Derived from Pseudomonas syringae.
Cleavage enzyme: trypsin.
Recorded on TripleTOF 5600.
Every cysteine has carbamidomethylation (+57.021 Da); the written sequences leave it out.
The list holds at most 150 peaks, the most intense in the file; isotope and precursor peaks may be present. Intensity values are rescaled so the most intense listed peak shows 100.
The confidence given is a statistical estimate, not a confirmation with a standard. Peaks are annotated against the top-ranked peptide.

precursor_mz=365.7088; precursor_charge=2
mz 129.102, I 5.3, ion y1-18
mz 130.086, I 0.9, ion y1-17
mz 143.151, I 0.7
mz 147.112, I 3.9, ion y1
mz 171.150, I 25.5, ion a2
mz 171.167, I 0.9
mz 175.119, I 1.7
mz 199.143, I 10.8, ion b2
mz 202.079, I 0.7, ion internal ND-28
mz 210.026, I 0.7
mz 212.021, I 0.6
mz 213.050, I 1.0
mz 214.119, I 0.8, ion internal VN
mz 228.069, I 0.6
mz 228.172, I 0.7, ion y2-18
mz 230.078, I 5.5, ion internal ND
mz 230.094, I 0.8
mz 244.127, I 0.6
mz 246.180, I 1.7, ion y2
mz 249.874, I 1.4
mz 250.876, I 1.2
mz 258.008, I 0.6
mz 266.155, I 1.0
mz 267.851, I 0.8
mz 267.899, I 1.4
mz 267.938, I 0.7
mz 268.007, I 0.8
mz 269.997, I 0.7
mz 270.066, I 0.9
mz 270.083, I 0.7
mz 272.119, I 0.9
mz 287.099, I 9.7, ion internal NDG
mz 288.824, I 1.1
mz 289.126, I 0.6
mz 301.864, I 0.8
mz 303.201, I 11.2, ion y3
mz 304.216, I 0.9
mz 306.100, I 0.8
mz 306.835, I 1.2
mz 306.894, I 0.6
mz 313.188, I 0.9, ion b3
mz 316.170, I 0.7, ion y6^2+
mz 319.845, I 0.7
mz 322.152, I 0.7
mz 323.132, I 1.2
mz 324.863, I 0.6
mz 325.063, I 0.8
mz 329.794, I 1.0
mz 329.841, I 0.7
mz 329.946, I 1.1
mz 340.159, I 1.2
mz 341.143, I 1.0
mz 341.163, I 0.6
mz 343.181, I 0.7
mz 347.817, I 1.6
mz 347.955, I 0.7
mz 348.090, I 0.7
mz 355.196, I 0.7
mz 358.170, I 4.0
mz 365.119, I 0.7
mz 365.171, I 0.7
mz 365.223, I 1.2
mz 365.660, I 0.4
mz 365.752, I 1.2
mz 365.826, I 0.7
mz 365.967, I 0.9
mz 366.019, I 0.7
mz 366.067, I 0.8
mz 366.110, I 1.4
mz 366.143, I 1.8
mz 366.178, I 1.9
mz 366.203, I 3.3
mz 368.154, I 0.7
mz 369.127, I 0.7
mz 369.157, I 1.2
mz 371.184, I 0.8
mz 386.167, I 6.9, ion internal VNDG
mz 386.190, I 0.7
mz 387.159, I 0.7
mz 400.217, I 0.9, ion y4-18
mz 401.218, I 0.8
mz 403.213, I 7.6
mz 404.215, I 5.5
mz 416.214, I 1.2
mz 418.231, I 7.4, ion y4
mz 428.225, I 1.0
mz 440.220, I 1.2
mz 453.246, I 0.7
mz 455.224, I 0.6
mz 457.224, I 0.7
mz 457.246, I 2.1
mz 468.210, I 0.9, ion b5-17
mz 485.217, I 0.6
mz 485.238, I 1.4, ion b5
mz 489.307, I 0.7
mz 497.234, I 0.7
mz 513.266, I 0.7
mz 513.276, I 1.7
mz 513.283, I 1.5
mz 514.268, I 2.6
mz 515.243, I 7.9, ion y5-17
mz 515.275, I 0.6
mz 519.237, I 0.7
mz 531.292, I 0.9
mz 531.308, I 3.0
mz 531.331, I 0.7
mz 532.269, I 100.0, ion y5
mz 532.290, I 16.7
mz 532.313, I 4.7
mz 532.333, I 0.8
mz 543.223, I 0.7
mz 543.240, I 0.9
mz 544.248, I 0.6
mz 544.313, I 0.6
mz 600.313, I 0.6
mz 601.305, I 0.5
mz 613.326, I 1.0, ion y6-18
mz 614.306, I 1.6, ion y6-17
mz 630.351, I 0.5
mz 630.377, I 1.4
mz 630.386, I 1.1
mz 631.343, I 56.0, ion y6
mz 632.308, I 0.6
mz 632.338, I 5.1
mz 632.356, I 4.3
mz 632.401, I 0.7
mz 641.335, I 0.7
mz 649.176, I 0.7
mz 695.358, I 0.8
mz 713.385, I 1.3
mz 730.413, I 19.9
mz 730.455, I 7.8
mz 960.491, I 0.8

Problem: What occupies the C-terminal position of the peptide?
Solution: Lysine [K].

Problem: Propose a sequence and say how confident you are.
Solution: VVNDGVK, probability 0.99